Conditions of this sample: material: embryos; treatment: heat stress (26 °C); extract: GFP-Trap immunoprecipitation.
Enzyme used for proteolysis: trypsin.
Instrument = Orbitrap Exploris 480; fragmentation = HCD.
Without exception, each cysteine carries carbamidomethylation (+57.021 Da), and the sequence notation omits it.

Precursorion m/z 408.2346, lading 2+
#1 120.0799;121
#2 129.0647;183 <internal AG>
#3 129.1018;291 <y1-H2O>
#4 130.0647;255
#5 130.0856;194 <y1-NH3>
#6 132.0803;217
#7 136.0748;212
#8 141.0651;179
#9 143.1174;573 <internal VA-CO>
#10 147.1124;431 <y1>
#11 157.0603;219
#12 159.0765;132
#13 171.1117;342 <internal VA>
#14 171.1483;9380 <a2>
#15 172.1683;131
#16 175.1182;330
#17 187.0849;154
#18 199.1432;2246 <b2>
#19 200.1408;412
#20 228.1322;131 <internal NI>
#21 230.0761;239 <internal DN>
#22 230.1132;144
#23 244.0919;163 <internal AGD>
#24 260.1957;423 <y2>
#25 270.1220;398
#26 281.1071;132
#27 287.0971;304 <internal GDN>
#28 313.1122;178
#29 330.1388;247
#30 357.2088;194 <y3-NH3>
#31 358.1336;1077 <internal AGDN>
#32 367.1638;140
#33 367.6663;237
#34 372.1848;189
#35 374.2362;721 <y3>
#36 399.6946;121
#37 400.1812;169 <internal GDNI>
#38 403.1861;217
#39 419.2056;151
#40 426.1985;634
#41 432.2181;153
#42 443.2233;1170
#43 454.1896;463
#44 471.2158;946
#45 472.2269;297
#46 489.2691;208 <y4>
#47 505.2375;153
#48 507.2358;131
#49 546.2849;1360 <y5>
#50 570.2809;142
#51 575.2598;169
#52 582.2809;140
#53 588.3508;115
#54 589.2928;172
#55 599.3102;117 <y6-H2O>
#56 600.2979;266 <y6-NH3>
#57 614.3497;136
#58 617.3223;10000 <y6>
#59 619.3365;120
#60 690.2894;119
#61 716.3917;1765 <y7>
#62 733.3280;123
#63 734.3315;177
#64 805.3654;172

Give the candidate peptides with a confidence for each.
VVAGDNIK [99%]

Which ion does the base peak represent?
Identity of m/z 617.3223: y6 - the last 6 residues (AGDNIK), charge 1+.

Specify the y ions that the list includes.
y1, y2, y3, y4, y5, y6 and y7.